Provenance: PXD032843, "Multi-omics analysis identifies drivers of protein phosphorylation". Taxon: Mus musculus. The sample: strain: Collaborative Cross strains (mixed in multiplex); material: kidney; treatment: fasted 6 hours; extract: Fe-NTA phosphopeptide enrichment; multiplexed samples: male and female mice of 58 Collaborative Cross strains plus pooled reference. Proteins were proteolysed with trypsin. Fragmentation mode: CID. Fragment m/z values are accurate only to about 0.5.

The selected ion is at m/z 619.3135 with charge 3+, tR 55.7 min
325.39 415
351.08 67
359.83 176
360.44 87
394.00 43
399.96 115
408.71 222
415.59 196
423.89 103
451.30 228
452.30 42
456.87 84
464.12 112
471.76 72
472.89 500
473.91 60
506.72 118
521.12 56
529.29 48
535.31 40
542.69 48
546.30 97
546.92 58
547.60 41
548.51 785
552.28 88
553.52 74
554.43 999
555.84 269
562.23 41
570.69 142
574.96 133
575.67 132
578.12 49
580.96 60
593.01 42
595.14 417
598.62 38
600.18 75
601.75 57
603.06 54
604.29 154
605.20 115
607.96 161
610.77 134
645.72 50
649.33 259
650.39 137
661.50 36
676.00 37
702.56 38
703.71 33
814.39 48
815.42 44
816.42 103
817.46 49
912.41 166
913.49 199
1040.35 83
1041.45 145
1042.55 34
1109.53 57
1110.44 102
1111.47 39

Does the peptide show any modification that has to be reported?
Yes, it bears a TMTpro tag on the N-terminus, phosphorylation on S3, phosphorylation on S7 and a TMTpro tag on K10.

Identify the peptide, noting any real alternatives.
[+304.2071]-VMS[+79.9663]PLQS[+79.9663]PTK[+304.2071] (very strong, 99%)

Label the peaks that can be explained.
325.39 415 y3++
351.08 67 ?
359.83 176 y4-H3PO4++
360.44 87 ?
394.00 43 ?
399.96 115 ?
408.71 222 y4++
415.59 196 ?
423.89 103 y5-H3PO4++
451.30 228 y1
452.30 42 y1 isotope
456.87 84 b5++
464.12 112 ?
471.76 72 b6-H3PO4++
472.89 500 y5++
473.91 60 ?
506.72 118 ?
521.12 56 ?
529.29 48 ?
535.31 40 ?
542.69 48 ?
546.30 97 ?
546.92 58 ?
547.60 41 ?
548.51 785 ?
552.28 88 y2
553.52 74 ?
554.43 999 ?
555.84 269 ?
562.23 41 ?
570.69 142 ?
574.96 133 ?
575.67 132 ?
578.12 49 ?
580.96 60 ?
593.01 42 ?
595.14 417 b7-H2O++
598.62 38 ?
600.18 75 ?
601.75 57 ?
603.06 54 ?
604.29 154 b3-H3PO4 or b7++
605.20 115 ?
607.96 161 ?
610.77 134 ?
645.72 50 ?
649.33 259 y3
650.39 137 y3 isotope
661.50 36 y8++
676.00 37 ?
702.56 38 ?
703.71 33 ?
814.39 48 b5-H3PO4
815.42 44 ?
816.42 103 y4
817.46 49 y4 isotope
912.41 166 b5
913.49 199 ?
1040.35 83 b6
1041.45 145 ?
1042.55 34 ?
1109.53 57 b7-H3PO4
1110.44 102 ?
1111.47 39 ?

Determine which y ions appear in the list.
y1, y2, y3, y4, y5 and y8.

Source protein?
Pleckstrin homology domain-containing family A member 7 (Plekha7, Q3UIL6), residues 898 to 907.

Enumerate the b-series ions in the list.
b5 and b6.